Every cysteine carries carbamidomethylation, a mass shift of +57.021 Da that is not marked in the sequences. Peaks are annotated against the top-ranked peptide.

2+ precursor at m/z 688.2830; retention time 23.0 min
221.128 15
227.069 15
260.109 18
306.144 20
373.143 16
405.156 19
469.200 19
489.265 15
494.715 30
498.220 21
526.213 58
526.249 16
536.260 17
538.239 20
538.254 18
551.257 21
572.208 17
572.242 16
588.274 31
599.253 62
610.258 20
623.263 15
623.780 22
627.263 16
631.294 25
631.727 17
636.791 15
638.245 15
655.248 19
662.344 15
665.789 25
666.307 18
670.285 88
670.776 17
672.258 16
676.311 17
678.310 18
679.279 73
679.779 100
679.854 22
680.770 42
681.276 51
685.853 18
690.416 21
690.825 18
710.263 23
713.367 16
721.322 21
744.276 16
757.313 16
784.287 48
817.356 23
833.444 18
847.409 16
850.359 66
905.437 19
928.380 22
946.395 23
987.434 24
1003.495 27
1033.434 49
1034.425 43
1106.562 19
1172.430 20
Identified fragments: y6 721.322 | y7 +E 850.359 | y8 +H 987.434 | b4 526.213 | b5 +E 655.248 | b6 +E 784.287 | b9 +WSN[+0.9840] 1172.430 | y10-H2O++ 599.253 | precursor-H2O++ 679.279 | precursor-NH3++ 679.779
Likeliest peptide: CDIHEEWSN[+0.9840]GK 0.65
Neutral mass: 1374.551 Da

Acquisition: The sample was sourced from Adineta vaga. Sample conditions: material: whole animal soluble protein extract. Proteolysis was carried out with trypsin. Instrument of acquisition: timsTOF Pro.